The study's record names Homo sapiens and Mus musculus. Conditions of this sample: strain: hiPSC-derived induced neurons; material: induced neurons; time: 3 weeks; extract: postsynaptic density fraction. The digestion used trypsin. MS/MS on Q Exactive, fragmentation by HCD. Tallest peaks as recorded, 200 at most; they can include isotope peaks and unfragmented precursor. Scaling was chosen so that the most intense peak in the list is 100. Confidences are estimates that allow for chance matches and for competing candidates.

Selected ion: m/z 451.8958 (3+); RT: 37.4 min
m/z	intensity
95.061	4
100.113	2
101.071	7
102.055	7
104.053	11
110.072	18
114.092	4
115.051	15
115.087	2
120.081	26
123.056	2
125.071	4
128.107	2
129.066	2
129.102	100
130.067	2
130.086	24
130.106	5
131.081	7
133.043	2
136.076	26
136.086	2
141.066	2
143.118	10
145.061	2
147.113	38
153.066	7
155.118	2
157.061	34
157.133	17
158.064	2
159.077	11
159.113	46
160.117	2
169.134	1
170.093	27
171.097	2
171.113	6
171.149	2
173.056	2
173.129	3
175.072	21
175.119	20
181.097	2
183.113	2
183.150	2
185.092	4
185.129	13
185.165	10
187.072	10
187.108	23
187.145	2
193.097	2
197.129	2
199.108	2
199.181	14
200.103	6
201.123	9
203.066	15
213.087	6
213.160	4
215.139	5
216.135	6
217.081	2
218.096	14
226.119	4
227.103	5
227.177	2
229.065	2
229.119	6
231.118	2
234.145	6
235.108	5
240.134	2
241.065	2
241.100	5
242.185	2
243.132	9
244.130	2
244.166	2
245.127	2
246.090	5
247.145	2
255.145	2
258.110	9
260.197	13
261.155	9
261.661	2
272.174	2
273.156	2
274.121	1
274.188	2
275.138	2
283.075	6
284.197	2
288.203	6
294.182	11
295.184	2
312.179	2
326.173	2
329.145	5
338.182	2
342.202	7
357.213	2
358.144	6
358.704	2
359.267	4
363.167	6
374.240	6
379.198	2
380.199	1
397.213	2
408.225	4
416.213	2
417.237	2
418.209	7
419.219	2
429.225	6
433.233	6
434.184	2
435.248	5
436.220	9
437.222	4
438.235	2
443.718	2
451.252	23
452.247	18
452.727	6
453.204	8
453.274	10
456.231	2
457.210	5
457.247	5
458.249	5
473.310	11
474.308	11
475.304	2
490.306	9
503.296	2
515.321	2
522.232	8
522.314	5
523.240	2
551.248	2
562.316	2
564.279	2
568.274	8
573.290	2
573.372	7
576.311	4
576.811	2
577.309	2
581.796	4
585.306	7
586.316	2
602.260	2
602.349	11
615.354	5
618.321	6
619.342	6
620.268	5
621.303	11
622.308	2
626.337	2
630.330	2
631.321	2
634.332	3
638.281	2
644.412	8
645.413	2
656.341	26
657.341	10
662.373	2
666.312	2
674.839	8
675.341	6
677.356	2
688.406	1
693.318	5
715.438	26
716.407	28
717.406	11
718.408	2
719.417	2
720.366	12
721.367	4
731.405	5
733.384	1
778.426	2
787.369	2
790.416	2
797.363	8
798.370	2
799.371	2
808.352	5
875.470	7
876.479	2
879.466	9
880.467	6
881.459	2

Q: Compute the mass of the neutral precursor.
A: 1352.666 Da = 3 × (m/z − 1.00728).

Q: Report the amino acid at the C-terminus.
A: That is lysine (K).

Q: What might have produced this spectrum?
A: SDGSKYPEMVLK
ID confidence: 99%

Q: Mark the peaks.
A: 147.113 is y1, 260.197 is y2, 359.267 is y3, 490.306 is y4, 716.407 is y6, 358.704 is y6++, 879.466 is y7, 576.311 is y10++, 203.066 is b2, 638.281 is b6, 129.102 is y1-H2O, 130.086 is y1-NH3, 242.185 is y2-H2O, 457.210 is b5-H2O, 620.268 is b6-H2O, 175.072 is a2, 255.145 is int GSK-H2O, 273.156 is int GSK, 358.144 is int PEM, 379.198 is int SKY, 436.220 is int GSKY, 102.055 is imm E, 104.053 is imm M, 136.076 is imm Y, 130.106 is y1-H2O 13C, 437.222 is int GSKY 13C, 576.811 is y10++ 13C, 577.309 is y10++ 13C2, 717.406 is y6 13C, 718.408 is y6 13C2, 880.467 is y7 13C
Probably co-isolated: DAAAVLVSR, charge 2, m/z 451.26; its peaks: 175.119 is y1, 187.072 is b2, 258.110 is b3, 329.145 is b4, 573.372 is y5, 644.412 is y6